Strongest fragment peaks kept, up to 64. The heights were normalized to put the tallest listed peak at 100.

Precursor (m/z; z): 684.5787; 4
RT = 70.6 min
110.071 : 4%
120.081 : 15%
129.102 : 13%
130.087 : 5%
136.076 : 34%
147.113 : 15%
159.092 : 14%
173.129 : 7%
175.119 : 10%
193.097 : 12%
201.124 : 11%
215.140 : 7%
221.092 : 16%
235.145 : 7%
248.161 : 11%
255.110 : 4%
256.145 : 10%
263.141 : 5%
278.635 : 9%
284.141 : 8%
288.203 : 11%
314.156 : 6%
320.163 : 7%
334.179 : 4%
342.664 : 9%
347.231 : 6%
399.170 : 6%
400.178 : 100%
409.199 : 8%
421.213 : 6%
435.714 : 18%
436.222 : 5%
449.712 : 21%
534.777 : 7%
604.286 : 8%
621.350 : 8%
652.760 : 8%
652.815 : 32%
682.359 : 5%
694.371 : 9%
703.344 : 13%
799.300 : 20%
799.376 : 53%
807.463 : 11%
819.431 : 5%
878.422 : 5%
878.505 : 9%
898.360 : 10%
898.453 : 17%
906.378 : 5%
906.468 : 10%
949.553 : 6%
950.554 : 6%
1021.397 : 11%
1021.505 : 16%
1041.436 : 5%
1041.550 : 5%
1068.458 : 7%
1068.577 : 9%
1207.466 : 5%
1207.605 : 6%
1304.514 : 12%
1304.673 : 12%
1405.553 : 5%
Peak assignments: y1 = 147.11; y2 = 248.16; y3 = 347.23; b3 = 409.20; b4^2 = 278.64; b5^2 = 314.16; b6^2 = 342.66; b7^2 = 400.18; b8^2 = 449.71; y1-18 = 129.10; y1-17 = 130.09; b2-17 = 255.11; internal GYV = 320.16; internal LGY = 334.18; immonium H = 110.07; immonium F = 120.08; immonium Y = 136.08; immonium W = 159.09
Assignment: DRHFAGDVLGYVTPWN(+0.98)SHGYDVTK (moderate, 80%); alternatively DRHFAGDVLGYVTPWNSHGYDVTK via the M+1 peak (very low, 10%)
Protein match: Chitinase domain-containing protein 1 (CHID1, Q9BWS9)
Species: Homo sapiens

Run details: Biological source: Homo sapiens. Proteins were cut into peptides with trypsin. Fragmentation was carried out by HCD.